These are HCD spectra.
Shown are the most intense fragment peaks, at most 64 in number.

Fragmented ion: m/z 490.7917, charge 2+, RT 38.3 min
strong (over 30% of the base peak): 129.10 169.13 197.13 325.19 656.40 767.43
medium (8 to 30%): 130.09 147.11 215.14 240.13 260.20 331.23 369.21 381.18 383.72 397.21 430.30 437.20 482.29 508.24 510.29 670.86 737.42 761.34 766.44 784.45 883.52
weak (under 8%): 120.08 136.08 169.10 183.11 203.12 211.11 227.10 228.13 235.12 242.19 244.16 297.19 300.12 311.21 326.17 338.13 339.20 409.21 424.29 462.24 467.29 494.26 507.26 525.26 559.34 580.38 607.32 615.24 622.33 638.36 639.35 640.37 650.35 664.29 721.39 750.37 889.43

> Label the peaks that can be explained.
147.11 [y1] | 260.20 [y2] | 331.23 [y3] | 430.30 [y4] | 559.34 [y5] | 656.40 [y6] | 784.45 [y7] | 883.52 [y8] | 197.13 [b2] | 325.19 [b3] | 650.35 [b6] | 721.39 [b7] | 129.10 [y1-H2O] | 130.09 [y1-NH3] | 242.19 [y2-H2O] | 766.44 [y7-H2O] | 767.43 [y7-NH3] | 383.72 [y7-H2O++] | 169.13 [a2] | 297.19 [a3] | 227.10 [internal PE] | 228.13 [internal VQ] | 326.17 [internal PEV] | 397.21 [internal PEVA] | 510.29 [internal PEVAL]

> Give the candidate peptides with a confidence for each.
PVQPEVALK
Assignment confidence: very high